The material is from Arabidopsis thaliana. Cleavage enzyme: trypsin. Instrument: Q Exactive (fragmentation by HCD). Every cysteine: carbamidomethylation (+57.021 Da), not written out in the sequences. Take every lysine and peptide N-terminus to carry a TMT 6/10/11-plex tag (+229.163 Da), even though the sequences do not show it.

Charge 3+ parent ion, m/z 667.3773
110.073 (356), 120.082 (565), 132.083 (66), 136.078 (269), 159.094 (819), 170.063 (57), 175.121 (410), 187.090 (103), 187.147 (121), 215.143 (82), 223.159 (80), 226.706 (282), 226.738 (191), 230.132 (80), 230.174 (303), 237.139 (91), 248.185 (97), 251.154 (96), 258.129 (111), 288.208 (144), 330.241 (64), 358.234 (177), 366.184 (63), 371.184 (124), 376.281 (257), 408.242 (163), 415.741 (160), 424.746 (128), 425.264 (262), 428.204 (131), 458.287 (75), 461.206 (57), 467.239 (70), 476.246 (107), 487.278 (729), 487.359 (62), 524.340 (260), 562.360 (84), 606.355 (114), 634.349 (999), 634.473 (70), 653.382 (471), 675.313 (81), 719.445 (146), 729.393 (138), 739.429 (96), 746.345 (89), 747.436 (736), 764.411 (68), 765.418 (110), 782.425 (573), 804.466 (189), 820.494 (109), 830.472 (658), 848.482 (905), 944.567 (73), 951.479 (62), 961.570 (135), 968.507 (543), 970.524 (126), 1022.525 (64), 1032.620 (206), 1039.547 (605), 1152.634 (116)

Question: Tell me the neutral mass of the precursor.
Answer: M = (m/z − 1.00728) × 3 = 1999.110 Da.

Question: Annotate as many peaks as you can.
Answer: {"y1 +R": 175.121, "y2 +L": 288.208, "y3 +H": 425.264, "y4 +V": 524.340, "y5 +E": 653.382, "y6 +E": 782.425, "y7 +W": 968.507, "y8 +A": 1039.547, "y9 +I": 1152.634, "b1 +Q": 358.234, "b2 +E": 487.278, "b3 +F": 634.349, "b4 +L": 747.436, "b5 +T": 848.482, "b6 +I": 961.570, "y3-NH3": 408.242, "y6-H2O": 764.411, "y7-NH3": 951.479, "y7-NH3²⁺": 476.246, "y8-NH3": 1022.525, "b5-H2O": 830.472, "a1": 330.241, "a3": 606.355, "a4": 719.445, "a5": 820.494, "int. LT-CO": 187.147, "int. LT": 215.143, "int. HL-CO": 223.159, "int. AW-CO": 230.132, "int. VH": 237.139, "int. HL": 251.154, "int. AW": 258.129, "int. EVH": 366.184, "immonium H": 110.073, "immonium F": 120.082, "immonium W": 159.094, "whole tag": 230.174}

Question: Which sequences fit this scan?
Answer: QEFLTIAWEEVHLR - 0.99

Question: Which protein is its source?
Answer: DNA-directed RNA polymerase subunit beta (rpoB, P50546), residues 505 to 518 (other genes whose proteins hold it: 1).

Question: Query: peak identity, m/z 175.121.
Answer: m/z 175.121 corresponds to y1, i.e. the last residue (R), charge 1+.

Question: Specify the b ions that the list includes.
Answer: b1, b2, b3, b4, b5 and b6.